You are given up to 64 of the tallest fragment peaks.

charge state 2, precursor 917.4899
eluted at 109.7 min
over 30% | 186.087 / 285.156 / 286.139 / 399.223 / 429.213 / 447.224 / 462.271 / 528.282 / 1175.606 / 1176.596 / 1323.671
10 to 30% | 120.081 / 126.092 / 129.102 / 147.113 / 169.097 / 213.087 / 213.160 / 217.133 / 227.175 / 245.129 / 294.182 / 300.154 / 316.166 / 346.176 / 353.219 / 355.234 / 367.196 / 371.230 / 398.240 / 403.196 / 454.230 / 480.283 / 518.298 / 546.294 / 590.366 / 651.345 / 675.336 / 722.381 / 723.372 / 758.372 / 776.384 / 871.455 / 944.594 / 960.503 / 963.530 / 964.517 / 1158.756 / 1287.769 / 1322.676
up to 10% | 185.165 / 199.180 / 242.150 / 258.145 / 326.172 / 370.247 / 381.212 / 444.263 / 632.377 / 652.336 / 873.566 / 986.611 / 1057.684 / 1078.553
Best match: AN(deam)VLIFPDIQAGNIGYK - very low
Fragment assignments: [(120.081, "F immonium"), (129.102, "y(1)-H2O+"), (147.113, "y(1)+"), (258.145, "a(3)+"), (285.156, "internal GNI"), (286.139, "b(3)+"), (326.172, "internal PDI"), (367.196, "y(3)+"), (371.230, "a(4)+"), (381.212, "b(4)-H2O+"), (399.223, "b(4)+"), (454.230, "internal PDIQ"), (462.271, "y(4)-H2O+"), (480.283, "y(4)+"), (651.345, "y(6)+"), (722.381, "y(7)+"), (871.455, "b(8)+"), (963.530, "y(9)+"), (1078.553, "y(10)+"), (1175.606, "y(11)+"), (1322.676, "y(12)+"), (1323.671, "y(12)+ isotope")]

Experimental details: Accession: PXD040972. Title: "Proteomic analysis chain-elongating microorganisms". Digestion of the proteins employed trypsin. Instrument and fragmentation method: Q Exactive, HCD.